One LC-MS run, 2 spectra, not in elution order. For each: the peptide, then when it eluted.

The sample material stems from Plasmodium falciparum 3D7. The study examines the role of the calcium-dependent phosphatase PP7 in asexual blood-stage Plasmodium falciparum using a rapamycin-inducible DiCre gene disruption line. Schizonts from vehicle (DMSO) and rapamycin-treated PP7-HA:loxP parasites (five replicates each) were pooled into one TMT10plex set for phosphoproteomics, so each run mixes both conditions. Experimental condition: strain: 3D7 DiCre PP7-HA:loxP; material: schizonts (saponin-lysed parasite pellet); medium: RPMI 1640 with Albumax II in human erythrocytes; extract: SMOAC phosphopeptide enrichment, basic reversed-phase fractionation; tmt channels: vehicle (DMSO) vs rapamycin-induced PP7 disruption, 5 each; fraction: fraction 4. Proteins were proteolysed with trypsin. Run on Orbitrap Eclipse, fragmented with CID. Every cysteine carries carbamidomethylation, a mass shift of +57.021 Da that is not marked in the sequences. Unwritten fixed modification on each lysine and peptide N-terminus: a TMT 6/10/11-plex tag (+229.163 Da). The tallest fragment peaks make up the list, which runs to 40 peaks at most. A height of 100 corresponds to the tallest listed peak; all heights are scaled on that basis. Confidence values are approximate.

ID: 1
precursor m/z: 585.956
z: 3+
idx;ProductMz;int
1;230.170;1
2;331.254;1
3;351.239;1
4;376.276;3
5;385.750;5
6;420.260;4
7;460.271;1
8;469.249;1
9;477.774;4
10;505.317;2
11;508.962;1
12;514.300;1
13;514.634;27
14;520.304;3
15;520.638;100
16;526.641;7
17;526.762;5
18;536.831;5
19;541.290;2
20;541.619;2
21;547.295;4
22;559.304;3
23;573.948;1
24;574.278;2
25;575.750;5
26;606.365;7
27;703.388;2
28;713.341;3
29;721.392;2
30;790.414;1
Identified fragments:
376.276 y1 +K
505.317 y2 +E
606.365 y3 +T
721.392 y4 +D
351.239 b2(2+) +NK
575.750 b5(2+) +S[Phospho]S[Phospho]D
703.388 y4-18
790.414 y5-98
385.750 b3-98(2+)
469.249 b4-98(2+)
526.762 b5-98(2+)
230.170 cleaved tag
Likeliest peptide: NKS[Phospho]S[Phospho]DTEK
Probability correct: 0.99
tR = 33.3 min

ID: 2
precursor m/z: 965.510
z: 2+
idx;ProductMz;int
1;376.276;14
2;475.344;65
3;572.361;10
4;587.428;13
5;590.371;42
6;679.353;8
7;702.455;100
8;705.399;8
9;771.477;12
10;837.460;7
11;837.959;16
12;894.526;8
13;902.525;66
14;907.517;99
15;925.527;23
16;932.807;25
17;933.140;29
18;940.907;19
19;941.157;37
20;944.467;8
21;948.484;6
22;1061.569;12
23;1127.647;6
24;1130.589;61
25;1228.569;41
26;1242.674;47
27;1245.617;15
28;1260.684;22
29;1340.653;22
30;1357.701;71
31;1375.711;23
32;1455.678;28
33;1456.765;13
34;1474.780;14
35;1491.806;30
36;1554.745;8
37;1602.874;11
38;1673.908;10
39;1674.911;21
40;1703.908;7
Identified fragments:
376.276 y1 +K
475.344 y2 +V
590.371 y3 +D
705.399 y4 +D
948.484 y6 +NE
1061.569 y7 +L
1228.569 y8 +S[Phospho]
587.428 b1 +K
702.455 b2 +D
1340.653 b7
1455.678 b8 +D
1554.745 b9 +V
572.361 y3-18
1130.589 y8-98
1245.617 y9-98
771.477 b3-98
1127.647 b6-98
1242.674 b7-98
1357.701 b8-98
679.353 b8-98(2+)
1456.765 b9-98
Likeliest peptide: KDS[Phospho]LNEDDVK
Probability correct: 0.99
tR = 55.4 min